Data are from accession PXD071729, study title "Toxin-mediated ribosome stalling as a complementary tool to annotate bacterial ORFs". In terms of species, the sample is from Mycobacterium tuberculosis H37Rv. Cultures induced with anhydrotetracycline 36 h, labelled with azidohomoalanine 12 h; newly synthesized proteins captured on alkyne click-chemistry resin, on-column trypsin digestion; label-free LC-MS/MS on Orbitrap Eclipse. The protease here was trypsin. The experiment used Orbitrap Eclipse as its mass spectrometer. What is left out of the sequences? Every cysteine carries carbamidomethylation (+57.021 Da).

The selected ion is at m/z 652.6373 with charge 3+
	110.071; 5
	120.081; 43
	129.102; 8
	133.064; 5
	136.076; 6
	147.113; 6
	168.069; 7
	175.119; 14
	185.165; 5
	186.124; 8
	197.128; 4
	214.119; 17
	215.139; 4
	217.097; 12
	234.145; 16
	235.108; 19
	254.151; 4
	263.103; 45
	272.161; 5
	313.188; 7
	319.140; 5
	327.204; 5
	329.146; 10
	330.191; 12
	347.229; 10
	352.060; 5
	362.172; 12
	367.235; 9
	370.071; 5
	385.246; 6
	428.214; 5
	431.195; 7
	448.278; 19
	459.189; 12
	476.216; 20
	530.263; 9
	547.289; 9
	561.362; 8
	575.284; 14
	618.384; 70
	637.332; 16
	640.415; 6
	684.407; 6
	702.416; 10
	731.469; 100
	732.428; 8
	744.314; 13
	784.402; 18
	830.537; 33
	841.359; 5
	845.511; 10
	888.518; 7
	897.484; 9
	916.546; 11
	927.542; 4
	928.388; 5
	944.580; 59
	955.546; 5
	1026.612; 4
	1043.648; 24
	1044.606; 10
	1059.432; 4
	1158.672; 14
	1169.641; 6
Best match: SHLM(ox)GEGEAMLFGEYIR
Confidence: tentative
Next best: SHLMGEGEAM(ox)LFGEYIR [tentative]
These differ only in where the modification sits.
Precursor neutral mass: 1954.890 Da
Assignments, taking the likeliest candidate:
m/z 175.12: y1 +R
m/z 637.33: y5
m/z 784.40: y6 +F
m/z 897.48: y7 +L
m/z 928.39: b9
m/z 1059.43: b10 +M
m/z 744.31: b14-18^2+
m/z 110.07: Imm-H
m/z 120.08: Imm-F
m/z 136.08: Imm-Y
Apparently also in the isolation window: FDVNVIGLTLSK, 2+, precursor 653.37. Ions: y1 147.11, y2 234.15, b2 263.10, y3 347.23, b3 362.17, y4 448.28, b4 476.22, y5 561.36, b5 575.28, y6 618.38, y7 731.47, y8 830.54, y9 944.58, y10 1043.65, y11 1158.67